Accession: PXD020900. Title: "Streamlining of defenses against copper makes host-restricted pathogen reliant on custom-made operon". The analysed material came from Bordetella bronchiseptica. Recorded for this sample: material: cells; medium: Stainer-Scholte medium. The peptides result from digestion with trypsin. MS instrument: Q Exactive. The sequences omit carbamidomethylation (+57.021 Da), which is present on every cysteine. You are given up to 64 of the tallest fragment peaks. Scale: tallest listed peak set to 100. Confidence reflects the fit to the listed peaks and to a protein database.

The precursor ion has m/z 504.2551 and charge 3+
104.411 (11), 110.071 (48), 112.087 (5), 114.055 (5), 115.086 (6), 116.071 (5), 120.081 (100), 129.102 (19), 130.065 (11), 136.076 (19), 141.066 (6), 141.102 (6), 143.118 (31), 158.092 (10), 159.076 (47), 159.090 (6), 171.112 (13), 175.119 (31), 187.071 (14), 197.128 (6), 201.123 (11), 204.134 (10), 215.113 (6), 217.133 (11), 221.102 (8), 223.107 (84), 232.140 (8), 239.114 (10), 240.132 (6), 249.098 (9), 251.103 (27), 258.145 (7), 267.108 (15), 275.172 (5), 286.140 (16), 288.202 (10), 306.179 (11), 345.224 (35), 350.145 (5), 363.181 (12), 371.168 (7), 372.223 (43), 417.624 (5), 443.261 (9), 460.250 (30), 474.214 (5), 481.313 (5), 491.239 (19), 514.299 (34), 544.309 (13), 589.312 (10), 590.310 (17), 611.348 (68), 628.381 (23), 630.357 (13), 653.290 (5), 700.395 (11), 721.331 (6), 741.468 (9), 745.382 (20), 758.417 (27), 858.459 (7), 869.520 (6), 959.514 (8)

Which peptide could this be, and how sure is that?
DAVEHTIDGLDLGR
Confidence: 99%

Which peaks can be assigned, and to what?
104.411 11 n/a
110.071 48 H immonium
112.087 5 R-NH3 immonium
114.055 5 n/a
115.086 6 n/a
116.071 5 n/a
120.081 100 n/a
129.102 19 n/a
130.065 11 n/a
136.076 19 n/a
141.066 6 n/a
141.102 6 n/a
143.118 31 n/a
158.092 10 y1-NH3
159.076 47 a2
159.090 6 n/a
171.112 13 n/a
175.119 31 y1
187.071 14 b2
197.128 6 n/a
201.123 11 n/a
204.134 10 n/a
215.113 6 y2-NH3
217.133 11 n/a
221.102 8 n/a
223.107 84 n/a
232.140 8 y2
239.114 10 n/a
240.132 6 n/a
249.098 9 n/a
251.103 27 n/a
258.145 7 a3
267.108 15 n/a
275.172 5 n/a
286.140 16 b3
288.202 10 n/a
306.179 11 n/a
345.224 35 y3
350.145 5 n/a
363.181 12 n/a
371.168 7 n/a
372.223 43 n/a
417.624 5 n/a
443.261 9 n/a
460.250 30 y4
474.214 5 n/a
481.313 5 n/a
491.239 19 n/a
514.299 34 n/a
544.309 13 n/a
589.312 10 n/a
590.310 17 n/a
611.348 68 n/a
628.381 23 n/a
630.357 13 y6
653.290 5 b6
700.395 11 n/a
721.331 6 n/a
741.468 9 n/a
745.382 20 y7
758.417 27 n/a
858.459 7 y8
869.520 6 n/a
959.514 8 y9
Likely interfering peptide: KPVVGFIAGVTAPAGK [z=3] - y2 204.134, y3 275.172, y4 372.223, y5 443.261, b5 481.313, y6 544.309, b6 628.381, y8 700.395, b7 741.468, b9 869.520